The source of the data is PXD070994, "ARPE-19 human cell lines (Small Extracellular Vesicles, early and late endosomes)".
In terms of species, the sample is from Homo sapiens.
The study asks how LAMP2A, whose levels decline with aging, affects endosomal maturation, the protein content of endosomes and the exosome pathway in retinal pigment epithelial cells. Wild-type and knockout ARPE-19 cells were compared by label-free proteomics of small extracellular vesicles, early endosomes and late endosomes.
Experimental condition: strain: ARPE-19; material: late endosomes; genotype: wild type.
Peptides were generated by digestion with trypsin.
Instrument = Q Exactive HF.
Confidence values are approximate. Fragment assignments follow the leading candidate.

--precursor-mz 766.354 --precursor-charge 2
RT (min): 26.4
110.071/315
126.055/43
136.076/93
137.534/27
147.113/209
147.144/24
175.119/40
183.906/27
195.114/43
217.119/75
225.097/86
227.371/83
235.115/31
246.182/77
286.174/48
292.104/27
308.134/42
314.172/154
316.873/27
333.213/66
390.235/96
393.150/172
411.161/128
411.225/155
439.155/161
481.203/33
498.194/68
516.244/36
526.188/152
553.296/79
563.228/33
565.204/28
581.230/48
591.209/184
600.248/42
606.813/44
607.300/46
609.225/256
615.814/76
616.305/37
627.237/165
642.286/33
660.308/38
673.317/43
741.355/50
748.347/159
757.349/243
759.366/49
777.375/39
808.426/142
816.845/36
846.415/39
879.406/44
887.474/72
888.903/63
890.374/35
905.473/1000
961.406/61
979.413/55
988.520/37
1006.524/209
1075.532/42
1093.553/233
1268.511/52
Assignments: 147.113 y1+ +K; 246.182 y2+ +V; 333.213 y3+ +S; 390.235 y4+ +G; 553.296 y5+ +Y; 808.426 y8+ +PSA; 905.473 y9+ +P; 1006.524 y10+ +T; 1093.553 y11+ +S; 615.814 y12++ +H; 673.317 y13++ +D; 439.155 b4+; 526.188 b5+ +S; 627.237 b6+ +T; 979.413 b10+; 600.248 b12++ +YG; 607.300 y6-NH3+; 887.474 y9-H2O+; 988.520 y10-H2O+; 1075.532 y11-H2O+; 606.813 y12-H2O++; 609.225 b6-H2O+; 890.374 b9-H2O+; 961.406 b10-H2O+; 481.203 b10-H2O++; 1268.511 b13-H2O+; 411.161 a4+; 498.194 a5+; 757.349 parent-H2O++; 195.114 internal PP; 225.097 internal HS; 516.244 internal PPSAY; 110.071 imm(H); 136.076 imm(Y)
Likeliest peptide: EGDHSTPPSAYGSVK - very strong, 99%
Theoretical neutral mass: 1530.6951 Da
Intensity explained: 71%
Backbone bonds with an ion: 11 of 14
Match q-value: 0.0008
Observed mass: 1530.693 Da
Termini: one end was not made by the enzyme